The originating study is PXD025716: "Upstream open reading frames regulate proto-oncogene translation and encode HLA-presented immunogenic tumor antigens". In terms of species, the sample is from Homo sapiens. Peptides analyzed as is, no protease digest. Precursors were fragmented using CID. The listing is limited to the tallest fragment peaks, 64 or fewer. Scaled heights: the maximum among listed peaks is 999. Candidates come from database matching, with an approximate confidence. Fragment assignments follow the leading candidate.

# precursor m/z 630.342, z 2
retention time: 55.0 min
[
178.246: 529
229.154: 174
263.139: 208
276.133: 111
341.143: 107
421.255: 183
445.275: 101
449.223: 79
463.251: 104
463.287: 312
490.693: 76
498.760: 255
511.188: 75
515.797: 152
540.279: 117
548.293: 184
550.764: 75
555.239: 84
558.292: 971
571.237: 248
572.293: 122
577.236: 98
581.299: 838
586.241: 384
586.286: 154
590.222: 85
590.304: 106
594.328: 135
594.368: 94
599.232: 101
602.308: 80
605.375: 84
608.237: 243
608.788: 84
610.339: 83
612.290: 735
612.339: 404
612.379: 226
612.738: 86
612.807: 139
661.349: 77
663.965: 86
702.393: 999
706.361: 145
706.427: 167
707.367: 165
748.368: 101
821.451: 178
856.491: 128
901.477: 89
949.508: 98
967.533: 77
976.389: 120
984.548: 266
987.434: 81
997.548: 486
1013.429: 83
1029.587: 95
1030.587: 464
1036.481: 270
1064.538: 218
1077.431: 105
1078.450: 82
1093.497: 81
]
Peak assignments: {"y2": 263.14, "y5": 558.29, "y8": 856.49, "y9": 984.55, "b2": 276.13, "b6": 702.39, "b9": 997.55, "y5-H2O": 540.28, "y9-NH3": 967.53, "y10-NH3 2+": 548.29}
Likeliest peptide: FQQGKIPPTPF
Confidence in the match: probable
Modifications: none
Elemental formula: C61H90N14O15
Calculated monoisotopic mass: 1258.6710 Da
Cleavages seen: 4 of 10
Protein's organism: Homo sapiens
Neutral mass: 1258.669 Da